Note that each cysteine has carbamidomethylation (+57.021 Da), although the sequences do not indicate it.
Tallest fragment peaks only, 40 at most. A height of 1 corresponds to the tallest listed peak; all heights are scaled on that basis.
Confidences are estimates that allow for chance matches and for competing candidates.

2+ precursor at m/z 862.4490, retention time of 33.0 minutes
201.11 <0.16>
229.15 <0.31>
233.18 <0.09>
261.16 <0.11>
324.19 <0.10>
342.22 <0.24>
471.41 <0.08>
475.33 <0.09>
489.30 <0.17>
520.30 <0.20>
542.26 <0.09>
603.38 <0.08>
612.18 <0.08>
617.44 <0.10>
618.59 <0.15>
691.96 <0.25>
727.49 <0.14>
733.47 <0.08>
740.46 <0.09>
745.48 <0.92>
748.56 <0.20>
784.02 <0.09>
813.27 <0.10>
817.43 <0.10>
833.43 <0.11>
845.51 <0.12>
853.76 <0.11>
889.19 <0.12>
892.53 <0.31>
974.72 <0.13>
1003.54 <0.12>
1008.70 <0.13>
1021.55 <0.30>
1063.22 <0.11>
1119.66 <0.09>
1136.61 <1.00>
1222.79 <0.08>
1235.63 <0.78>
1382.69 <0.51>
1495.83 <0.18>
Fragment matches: 520.30: y5+; 745.48: y7+; 892.53: y8+; 1021.55: y9+; 1136.61: y10+; 1235.63: y11+; 618.59: y11++; 1382.69: y12+; 691.96: y12++; 1495.83: y13+; 748.56: y13++; 229.15: b2+; 342.22: b3+; 489.30: b4+; 727.49: y7-H2O+; 1003.54: y9-H2O+; 1119.66: y10-NH3+; 324.19: b3-H2O+; 471.41: b4-H2O+; 201.11: a2+; 853.76: p-H2O++
Rank 1: EVLFVDEFPKTQSGK
Estimated confidence: very strong, 99%
PTMs: none; Molecular formula: C79H122N18O25; Precursor error: +0.3 ppm; Share of listed intensity explained: 77%; Bond coverage: 8 of 14; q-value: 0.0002

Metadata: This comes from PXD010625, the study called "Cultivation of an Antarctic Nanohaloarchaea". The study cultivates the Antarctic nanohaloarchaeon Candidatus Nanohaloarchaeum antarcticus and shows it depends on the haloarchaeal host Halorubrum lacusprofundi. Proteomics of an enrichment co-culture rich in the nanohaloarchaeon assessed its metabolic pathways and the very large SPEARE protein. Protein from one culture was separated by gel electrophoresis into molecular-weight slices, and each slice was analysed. Conditions of this sample: run type: fraction series; organism: Candidatus Nanohaloarchaeum antarcticus with Halorubrum lacusprofundi (enrichment co-culture); material: cells (whole cell protein extract); extract: SDS-PAGE gel slice, in-gel trypsin digest; fraction: gel slice 95-175 kDa. Peptides were generated by digestion with trypsin. The mass spectrometer was Orbitrap Fusion Lumos. Fragments were measured at unit resolution, so match them within 0.5 m/z.